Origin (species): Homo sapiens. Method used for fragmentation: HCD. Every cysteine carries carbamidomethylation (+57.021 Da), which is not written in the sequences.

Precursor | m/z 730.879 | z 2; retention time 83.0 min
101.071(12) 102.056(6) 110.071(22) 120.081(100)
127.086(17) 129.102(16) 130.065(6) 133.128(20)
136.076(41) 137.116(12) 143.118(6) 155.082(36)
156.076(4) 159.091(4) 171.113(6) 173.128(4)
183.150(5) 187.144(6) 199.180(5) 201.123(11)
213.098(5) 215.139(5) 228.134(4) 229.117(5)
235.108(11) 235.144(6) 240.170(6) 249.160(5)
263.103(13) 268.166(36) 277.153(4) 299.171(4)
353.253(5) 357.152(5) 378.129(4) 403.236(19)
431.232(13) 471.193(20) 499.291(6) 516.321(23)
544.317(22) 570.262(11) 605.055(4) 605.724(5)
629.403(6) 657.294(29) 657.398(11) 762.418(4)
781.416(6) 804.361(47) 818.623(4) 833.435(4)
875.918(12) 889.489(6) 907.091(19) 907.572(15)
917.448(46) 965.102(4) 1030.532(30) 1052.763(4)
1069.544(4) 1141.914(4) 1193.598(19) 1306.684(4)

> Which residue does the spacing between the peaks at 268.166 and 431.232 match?
The gap is 163.066, which matches tyrosine (Y), residue mass 163.063.

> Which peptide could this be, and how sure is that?
GPLYLLFSVNGSGH (99%)

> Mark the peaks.
y1 = 156.076 | y2 = 213.098 | y4 = 357.152 | y5 = 471.193 | y6 = 570.262 | y7 = 657.294 | y8 = 804.361 | y9 = 917.448 | y10 = 1030.532 | y11 = 1193.598 | y12 = 1306.684 | b2 = 155.082 | b3 = 268.166 | b4 = 431.232 | b5 = 544.317 | b6 = 657.398 | a2 = 127.086 | a3 = 240.170 | a4 = 403.236 | a5 = 516.321 | a6 = 629.403 | internal FS = 235.108 | internal LY-CO = 249.160 | internal LY = 277.153 | H immonium = 110.071 | F immonium = 120.081 | Y immonium = 136.076